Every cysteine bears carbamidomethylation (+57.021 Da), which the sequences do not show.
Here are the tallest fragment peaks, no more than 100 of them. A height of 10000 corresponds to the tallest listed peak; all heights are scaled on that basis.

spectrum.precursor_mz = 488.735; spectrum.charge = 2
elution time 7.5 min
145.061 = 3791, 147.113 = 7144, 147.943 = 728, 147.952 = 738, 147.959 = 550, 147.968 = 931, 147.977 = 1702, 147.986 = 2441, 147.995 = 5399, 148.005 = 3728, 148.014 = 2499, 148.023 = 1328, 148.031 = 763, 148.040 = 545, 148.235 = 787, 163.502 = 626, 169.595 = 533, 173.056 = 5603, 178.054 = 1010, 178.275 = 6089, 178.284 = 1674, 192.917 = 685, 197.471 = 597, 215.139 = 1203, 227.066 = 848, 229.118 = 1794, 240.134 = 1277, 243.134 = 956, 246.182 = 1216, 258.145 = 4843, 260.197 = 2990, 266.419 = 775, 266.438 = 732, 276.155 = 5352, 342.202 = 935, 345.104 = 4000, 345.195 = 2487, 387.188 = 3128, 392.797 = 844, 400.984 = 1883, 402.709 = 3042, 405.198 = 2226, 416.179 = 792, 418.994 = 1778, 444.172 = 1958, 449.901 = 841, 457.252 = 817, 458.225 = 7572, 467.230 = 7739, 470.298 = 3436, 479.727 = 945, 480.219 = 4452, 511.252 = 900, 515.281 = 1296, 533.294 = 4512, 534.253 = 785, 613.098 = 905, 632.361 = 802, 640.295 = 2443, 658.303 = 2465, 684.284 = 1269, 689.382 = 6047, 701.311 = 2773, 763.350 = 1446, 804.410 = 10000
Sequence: (carb)-EDGVKEEK (0.90)
Modifications: carbamylation on the N-terminus
Intensity explained: 49%
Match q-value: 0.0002
Protein match: Zinc finger CCCH domain-containing protein 18 (ZC3H18, Q86VM9)
Protein's organism: Homo sapiens
Measured neutral mass: 975.455 Da
Peaks accounted for:
147.113,y1
276.155,y2
405.198,y3
533.294,y4
632.361,y5
689.382,y6
345.195,y6++
804.410,y7
402.709,y7++
173.056,b1
345.104,b3
444.172,b4
701.311,b6
258.145,y2-H2O
387.188,y3-H2O
515.281,y4-H2O
684.284,b6-NH3
145.061,a1
416.179,a4
479.727,precursor-H2O++
480.219,precursor-NH3++

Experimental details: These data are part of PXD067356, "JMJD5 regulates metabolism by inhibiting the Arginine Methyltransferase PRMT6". The study covers Homo sapiens and Mus musculus. PAC digest on HILIC beads (KingFisher) with trypsin; nanoLC on 25 cm Aurora C18 column, 70 min gradient; Orbitrap Fusion Lumos, DIA mode (45 windows). The sample: genotype: JMJD5 wild type. The digesting enzyme was trypsin. Spectra were acquired by HCD fragmentation; the instrument was Orbitrap Fusion Lumos.